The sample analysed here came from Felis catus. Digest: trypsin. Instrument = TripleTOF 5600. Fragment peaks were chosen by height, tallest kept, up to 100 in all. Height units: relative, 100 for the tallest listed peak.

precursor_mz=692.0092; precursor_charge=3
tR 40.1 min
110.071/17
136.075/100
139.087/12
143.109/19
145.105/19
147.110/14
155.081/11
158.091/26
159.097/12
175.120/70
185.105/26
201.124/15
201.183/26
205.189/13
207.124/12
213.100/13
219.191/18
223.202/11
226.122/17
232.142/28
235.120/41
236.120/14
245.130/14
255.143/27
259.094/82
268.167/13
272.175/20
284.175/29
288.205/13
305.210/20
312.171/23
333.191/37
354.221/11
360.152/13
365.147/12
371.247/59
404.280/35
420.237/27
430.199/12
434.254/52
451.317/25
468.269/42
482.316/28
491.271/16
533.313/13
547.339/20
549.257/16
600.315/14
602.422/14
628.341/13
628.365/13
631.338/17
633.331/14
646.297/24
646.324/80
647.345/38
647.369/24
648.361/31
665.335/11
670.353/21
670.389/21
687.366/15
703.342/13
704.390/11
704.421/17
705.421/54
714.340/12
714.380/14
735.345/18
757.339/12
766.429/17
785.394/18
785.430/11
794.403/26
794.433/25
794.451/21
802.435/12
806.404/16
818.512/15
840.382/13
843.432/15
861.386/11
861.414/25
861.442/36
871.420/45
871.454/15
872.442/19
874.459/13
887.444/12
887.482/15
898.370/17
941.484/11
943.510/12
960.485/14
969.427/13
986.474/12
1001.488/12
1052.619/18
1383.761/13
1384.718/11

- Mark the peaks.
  {"y1 +R": 175.12, "y3 +AS": 333.19, "y5 +TD": 549.26, "y6 +P": 646.32, "y8 +PQ": 871.42, "y12++": 714.34, "b1 +[iTRAQ8plex]-V": 404.28, "b4 +GGE": 647.37, "b5 +F": 794.43, "y1-NH3": 158.09, "y4-H2O": 430.20, "y7-NH3": 757.34, "y9-NH3": 969.43}

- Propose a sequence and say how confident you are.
  1. [iTRAQ8plex]-VGGEFFFDPQPTDASR (prob. 99%)

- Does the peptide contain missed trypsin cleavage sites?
  No missed sites.

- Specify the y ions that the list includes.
  y1, y3, y5, y6, y8 and y12.

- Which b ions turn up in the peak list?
  b1, b4 and b5.